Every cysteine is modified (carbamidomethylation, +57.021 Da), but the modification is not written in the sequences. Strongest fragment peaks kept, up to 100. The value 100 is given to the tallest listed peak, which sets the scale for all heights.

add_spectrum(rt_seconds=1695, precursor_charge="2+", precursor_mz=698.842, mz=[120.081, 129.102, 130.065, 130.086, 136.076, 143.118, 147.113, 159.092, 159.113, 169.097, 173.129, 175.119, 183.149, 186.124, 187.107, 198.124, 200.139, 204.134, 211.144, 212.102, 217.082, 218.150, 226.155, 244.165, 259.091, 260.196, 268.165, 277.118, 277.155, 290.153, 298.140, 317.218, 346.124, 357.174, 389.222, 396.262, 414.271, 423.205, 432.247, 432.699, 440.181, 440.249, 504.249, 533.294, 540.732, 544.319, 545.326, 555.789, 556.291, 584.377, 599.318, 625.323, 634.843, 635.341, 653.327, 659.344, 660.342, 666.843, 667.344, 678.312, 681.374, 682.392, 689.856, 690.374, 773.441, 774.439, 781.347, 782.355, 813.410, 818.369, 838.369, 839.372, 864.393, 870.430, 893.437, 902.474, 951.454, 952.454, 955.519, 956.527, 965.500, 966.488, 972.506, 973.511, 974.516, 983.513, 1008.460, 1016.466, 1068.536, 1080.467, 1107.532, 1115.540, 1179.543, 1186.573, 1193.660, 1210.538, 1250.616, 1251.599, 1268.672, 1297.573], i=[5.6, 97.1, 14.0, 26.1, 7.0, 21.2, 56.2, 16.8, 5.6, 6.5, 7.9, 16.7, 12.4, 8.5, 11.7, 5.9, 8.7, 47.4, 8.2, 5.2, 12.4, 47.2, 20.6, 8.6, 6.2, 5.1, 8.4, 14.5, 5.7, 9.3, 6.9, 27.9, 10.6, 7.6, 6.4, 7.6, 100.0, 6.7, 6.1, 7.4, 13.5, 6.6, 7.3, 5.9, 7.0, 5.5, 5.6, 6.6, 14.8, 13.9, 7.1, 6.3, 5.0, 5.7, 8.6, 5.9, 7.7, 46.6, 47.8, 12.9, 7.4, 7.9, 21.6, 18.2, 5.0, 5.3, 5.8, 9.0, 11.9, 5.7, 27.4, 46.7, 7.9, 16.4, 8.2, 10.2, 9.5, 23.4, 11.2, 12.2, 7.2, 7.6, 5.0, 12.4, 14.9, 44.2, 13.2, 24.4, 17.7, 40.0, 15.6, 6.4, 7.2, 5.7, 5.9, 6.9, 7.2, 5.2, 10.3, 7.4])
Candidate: M(+15.99)KVDSTWTDVAK [very high]
Modified residues: oxidation on M1 | Chemical formula: C60H97N15O21S | Monoisotopic mass: 1395.6704 Da | Intensity explained: 34% | Backbone bonds with an ion: 7 of 11 | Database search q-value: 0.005 | Neutral mass: 1395.669 Da
Assigned peaks: y1-H2O at 129.102, y1 at 147.113, precursor-CH4SO²⁺ 13C at 667.344, y2 at 218.150, precursor-CH4SO²⁺ at 666.843, b9 at 1080.467, y3 at 317.218, y1-NH3 at 130.086, b9-CH4SO at 1016.466, imm W at 159.092, b6 at 678.312, y2-H2O at 200.139, b7 at 864.393, b7²⁺ at 432.699, b10 at 1179.543, b9²⁺ at 540.732, b10-CH4SO at 1115.540, y11²⁺ at 625.323, y4 at 432.247, y5 at 533.294, b11-CH4SO at 1186.573

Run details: Sample details: organism: Metallosphaera javensis and Candidatus Micrarchaeota ARM-1; material: whole cells; treatment: co-culture with symbiont ARM-1. The digestion used trypsin. Mass spectrometer Orbitrap Exploris 480, fragmentation HCD.